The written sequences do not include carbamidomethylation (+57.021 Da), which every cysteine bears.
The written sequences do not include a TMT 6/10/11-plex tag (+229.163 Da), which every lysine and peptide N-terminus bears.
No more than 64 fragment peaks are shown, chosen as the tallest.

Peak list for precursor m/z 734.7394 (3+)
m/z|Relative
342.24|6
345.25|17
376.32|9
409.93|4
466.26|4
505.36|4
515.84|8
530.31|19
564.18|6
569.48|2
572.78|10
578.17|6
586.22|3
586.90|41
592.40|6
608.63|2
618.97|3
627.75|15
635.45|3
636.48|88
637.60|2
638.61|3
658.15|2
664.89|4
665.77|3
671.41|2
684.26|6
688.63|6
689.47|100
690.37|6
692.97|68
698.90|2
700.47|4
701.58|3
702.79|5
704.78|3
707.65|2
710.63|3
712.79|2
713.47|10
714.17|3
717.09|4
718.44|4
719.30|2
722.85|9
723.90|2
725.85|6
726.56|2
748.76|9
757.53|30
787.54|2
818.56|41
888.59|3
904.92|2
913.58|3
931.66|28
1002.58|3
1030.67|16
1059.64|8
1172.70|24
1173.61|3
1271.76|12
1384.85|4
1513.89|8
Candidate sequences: {"ELNNSTNGIVIEPSEK": "very high, 99%"}
Calculated mass: 2201.1945 Da
Precursor error: +0.8 ppm
Share of listed intensity explained: 83%
Backbone bonds with an ion: 12 of 15
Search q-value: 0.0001
Protein match: BTB/POZ domain-containing protein KCTD2 (KCTD2, Q14681)
Order not shown by the fragments: E1-N4
Fragment assignments: 376.32 is y1 +K | 505.36 is y2 +E | 592.40 is y3 +S | 689.47 is y4 +P | 345.25 is y4^2+ | 818.56 is y5 +E | 409.93 is y5^2+ | 931.66 is y6 +I | 1030.67 is y7 +V | 515.84 is y7^2+ | 572.78 is y8^2+ +I | 658.15 is y10^2+ +NG | 700.47 is b4 | 787.54 is b5 +S | 888.59 is b6 +T | 1002.58 is b7 +N | 1059.64 is b8 +G | 530.31 is b8^2+ | 1172.70 is b9 +I | 586.90 is b9^2+ | 1271.76 is b10 +V | 636.48 is b10^2+ | 1384.85 is b11 +I | 692.97 is b11^2+ | 1513.89 is b12 +E | 757.53 is b12^2+ | 671.41 is y4-H2O | 569.48 is b3-NH3 | 627.75 is b10-H2O^2+ | 748.76 is b12-H2O^2+ | 690.37 is y4 M+1 | 1173.61 is b9 M+1

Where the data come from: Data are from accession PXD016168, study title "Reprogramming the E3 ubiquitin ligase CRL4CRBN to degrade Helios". Organism of origin: Homo sapiens. Sample conditions: run type: fraction series; strain: Jurkat; material: cells; health: T-cell acute lymphoblastic leukemia cell line; time: 4 hours; tmt channels: vehicle (DMSO) x3, ALV1 1 µM, ALV2 1 µM; fraction: 17. The proteins underwent trypsin digestion. Instrument and fragmentation method: Orbitrap Fusion Lumos, CID. Fragment m/z values are accurate only to about 0.5.